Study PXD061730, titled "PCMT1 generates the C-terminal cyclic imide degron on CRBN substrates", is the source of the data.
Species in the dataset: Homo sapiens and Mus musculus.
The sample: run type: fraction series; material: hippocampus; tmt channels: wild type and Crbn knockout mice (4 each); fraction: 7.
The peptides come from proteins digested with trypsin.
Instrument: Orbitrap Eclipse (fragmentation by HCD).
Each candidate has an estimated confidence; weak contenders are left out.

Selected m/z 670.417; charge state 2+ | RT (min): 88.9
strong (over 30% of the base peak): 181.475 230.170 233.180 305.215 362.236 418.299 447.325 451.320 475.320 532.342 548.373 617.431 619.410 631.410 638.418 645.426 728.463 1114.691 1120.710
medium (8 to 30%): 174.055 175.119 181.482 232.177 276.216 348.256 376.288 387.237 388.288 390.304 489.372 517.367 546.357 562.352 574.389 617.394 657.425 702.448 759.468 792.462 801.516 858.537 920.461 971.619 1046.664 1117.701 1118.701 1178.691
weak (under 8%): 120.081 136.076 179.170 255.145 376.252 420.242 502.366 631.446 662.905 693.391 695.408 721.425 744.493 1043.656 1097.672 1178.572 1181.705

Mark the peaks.
451.32 -> y1 +K(+304.21); 548.37 -> y2 +P; 695.41 -> y3 +M(+15.99); 362.24 -> b1 +(+304.21)-G; 475.32 -> b2 +I; 532.34 -> b3 +G; 645.43 -> b4 +I; 792.46 -> b5 +M(+15.99); 631.41 -> y3-CH4SO; 744.49 -> y4-CH4SO; 801.52 -> y5-CH4SO; 728.46 -> b5-CH4SO; 447.33 -> a2; 617.43 -> a4; 638.42 -> precursor-CH4SO^2; 305.22 -> whole tag

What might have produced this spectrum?
* (+304.21)-GIGIM(+15.99)PK(+304.21) [secure]

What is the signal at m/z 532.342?
m/z 532.342: b3, the first 3 residues (GIG), charge 1+.

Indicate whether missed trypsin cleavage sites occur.
The peptide contains none.